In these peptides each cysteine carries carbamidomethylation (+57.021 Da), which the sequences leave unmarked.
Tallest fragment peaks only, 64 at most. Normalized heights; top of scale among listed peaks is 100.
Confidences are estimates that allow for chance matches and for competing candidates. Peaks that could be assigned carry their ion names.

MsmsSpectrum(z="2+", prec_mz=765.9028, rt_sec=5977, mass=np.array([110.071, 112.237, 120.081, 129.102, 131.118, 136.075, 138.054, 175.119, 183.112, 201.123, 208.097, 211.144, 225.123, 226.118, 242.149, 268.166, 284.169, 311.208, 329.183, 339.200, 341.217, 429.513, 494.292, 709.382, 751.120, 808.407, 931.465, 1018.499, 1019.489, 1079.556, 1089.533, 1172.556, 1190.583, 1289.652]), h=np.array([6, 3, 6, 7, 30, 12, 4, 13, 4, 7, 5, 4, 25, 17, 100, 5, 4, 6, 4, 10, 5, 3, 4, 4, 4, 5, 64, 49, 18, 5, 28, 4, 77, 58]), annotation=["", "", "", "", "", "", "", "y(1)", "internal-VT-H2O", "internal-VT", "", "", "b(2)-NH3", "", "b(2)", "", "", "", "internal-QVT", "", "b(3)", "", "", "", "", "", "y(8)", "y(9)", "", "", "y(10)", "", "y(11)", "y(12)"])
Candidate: LQVTASPQ[Deamidated]SLCGLR, probability 75%

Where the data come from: Protein digestion was performed with trypsin. Analysis was carried out on Q Exactive Plus.